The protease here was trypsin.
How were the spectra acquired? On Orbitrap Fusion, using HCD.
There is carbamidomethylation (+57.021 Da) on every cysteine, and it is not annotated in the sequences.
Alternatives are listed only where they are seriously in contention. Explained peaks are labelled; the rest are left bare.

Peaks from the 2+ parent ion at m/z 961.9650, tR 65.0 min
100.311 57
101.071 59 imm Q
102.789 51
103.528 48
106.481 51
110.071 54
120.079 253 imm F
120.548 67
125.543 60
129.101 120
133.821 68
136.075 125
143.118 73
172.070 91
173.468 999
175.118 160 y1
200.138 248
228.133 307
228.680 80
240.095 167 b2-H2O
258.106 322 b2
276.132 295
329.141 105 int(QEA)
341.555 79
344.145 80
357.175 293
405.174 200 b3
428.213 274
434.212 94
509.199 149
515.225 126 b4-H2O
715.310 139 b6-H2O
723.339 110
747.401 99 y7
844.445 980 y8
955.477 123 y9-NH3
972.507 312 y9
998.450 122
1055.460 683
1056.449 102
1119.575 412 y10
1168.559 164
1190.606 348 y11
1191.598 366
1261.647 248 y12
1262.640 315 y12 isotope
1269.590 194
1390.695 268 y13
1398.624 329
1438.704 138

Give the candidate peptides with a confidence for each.
EQFQEAAFQPATDTAIR
Probability correct: 99%
Further peaks fit a co-eluting peptide: NLEAVETLGSTSTICSDK/2 at m/z 962.96, with b2 at 228.133, b3 at 357.175, b4 at 428.213, y4 at 509.199, y10 at 1055.460, y12 at 1269.590